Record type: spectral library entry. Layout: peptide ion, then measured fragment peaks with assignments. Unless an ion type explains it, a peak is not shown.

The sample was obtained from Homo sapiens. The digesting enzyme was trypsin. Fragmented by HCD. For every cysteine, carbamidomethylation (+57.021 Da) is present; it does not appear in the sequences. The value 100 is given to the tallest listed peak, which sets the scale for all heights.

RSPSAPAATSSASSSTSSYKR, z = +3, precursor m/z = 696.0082
```text
1002.484 (100) "y(9)"
738.388 (82) "b(8)"
499.264 (68) "b(5)"
667.353 (65) "b(7)"
915.457 (63) "y(8)"
828.419 (55) "y(7)"
420.222 (53) "b(9)++"
175.119 (47) "y(1)"
741.391 (43) "y(6)"
839.432 (40) "b(9)"
1160.552 (38) "y(11)"
369.697 (37) "b(8)++"
1073.518 (32) "y(10)"
640.341 (30) "y(5)"
411.216 (26) "b(9)-H2O++"
454.733 (24) "b(10)-H2O++"
821.421 (12) "b(9)-H2O"
1247.580 (12) "y(12)"
995.492 (11) "b(11)-H2O"
1013.490 (9) "b(11)"
298.660 (9) "b(6)++"
414.716 (9) "y(7)++"
1084.538 (9) "b(12)"
334.181 (8) "b(7)++"
498.749 (7) "b(11)-NH3++"
455.227 (7) "b(10)-NH3++"
624.304 (6) "y(12)++"
639.355 (6) "a(7)"
```
ID confidence: secure

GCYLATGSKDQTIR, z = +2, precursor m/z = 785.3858
```text
1076.567 (100) "y(10)"
1005.529 (99) "y(9)"
218.059 (74) "b(2)"
381.123 (73) "b(3)"
904.482 (66) "y(8)"
136.076 (42) "imm. Y"
517.308 (30) "y(4)"
175.118 (28) "y(1)"
1189.651 (24) "y(11)"
133.043 (23) "imm. C(cam)"
847.462 (19) "y(7)"
676.859 (16) "y(12)++"
632.335 (16) "y(5)"
494.206 (15) "b(4)"
538.789 (14) "y(10)++"
595.331 (12) "y(11)++"
1352.701 (10) "y(12)"
537.247 (9) "a(5)"
1058.566 (9) "y(10)-H2O"
565.240 (9) "b(5)"
389.252 (9) "y(3)"
760.423 (8) "y(6)"
503.270 (7) "y(9)++"
101.071 (5) "imm. Q"
466.211 (5) "a(4)"
216.134 (4) "int(SK)"
1053.468 (4) "b(10)"
190.065 (4) "a(2)"
```
ID confidence: secure